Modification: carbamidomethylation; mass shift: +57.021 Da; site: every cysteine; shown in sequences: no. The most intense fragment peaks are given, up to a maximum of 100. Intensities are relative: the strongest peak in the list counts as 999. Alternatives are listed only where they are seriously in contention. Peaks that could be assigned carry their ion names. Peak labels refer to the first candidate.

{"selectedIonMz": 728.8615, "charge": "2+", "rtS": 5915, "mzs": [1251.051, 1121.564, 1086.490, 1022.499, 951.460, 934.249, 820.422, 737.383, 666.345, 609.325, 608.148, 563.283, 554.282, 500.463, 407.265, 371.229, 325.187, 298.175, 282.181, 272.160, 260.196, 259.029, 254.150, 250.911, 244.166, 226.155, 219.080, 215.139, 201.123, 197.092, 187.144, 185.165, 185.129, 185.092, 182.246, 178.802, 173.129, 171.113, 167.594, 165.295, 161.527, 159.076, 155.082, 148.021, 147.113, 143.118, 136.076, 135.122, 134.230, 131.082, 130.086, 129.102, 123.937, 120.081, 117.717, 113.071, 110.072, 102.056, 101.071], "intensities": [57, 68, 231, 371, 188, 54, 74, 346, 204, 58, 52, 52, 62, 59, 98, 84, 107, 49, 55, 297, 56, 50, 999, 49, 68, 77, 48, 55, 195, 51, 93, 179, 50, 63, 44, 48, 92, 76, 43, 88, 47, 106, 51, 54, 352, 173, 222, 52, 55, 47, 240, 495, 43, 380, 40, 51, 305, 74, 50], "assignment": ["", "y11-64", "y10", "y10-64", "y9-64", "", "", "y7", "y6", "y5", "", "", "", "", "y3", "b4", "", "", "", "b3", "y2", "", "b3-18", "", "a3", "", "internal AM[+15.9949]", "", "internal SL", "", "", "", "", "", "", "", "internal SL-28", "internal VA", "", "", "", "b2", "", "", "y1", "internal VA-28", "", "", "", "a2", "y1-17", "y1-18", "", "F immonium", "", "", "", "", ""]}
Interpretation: ASLVAM[+15.9949]MAGSDFIK, toss-up; else ASLVAMM[+15.9949]AGSDFIK, toss-up
Positional isomers that this scan does not fully resolve.
Taxon: Mus musculus; Measured neutral mass: 1455.708 Da

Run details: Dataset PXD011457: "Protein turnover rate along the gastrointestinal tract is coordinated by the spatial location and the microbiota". Sample origin: Mus musculus. Epithelial cells were lysed in boiling SDS buffer, digested with LysC by FASP and fractionated by SAX into pH fractions. Mucus samples were prepared by FASP with guanidinium chloride. Analysis was by nanoLC-MS/MS on a Q Exactive. Sample conditions: fraction: SAX fraction pH 3. Tandem mass spectra were obtained by HCD.